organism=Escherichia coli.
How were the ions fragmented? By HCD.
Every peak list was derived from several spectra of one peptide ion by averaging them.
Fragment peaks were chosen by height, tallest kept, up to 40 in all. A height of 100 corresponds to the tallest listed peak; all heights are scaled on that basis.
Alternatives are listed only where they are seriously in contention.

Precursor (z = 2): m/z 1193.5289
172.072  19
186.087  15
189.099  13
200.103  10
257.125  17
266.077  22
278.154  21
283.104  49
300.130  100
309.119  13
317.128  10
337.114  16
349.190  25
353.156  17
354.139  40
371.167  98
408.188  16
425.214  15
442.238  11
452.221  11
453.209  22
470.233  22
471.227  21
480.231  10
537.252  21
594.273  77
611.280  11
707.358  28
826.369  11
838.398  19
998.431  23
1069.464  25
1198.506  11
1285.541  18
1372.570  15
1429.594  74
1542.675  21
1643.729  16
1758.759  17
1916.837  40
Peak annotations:
| m/z | ion |
|---|---|
| 278.15 | y2 |
| 349.19 | y3 |
| 480.23 | y4 |
| 537.25 | y5 |
| 594.27 | y6 |
| 707.36 | y7 |
| 838.40 | y8 |
| 998.43 | y9 |
| 1069.46 | y10 |
| 1198.51 | y11 |
| 1285.54 | y12 |
| 1372.57 | y13 |
| 1429.59 | y14 |
| 1542.68 | y15 |
| 1643.73 | y16 |
| 1758.76 | y17 |
| 1916.84 | y19 |
| 172.07 | b2 |
| 300.13 | b3 |
| 371.17 | b4 |
| 470.23 | b5 |
| 283.10 | b3-NH3 |
| 353.16 | b4-H2O |
| 354.14 | b4-NH3 |
| 452.22 | b5-H2O |
| 453.21 | b5-NH3 |
| 611.28 | b7-NH3 |
| 826.37 | b9-H2O |
| 442.24 | a5 |
| 186.09 | int GQ |
| 200.10 | int QA |
| 257.13 | int GQA |
| 317.13 | int GGMA |
Shortlist:
- NGQAVGTN(deam)TIGSSEAC(cam)MLGGMAMK (prob. 99%)
Formula: C94H160N28O36S4
Calculated mass: 2385.0433 Da
Intensity explained: 89%
Cleavages seen: 20 of 23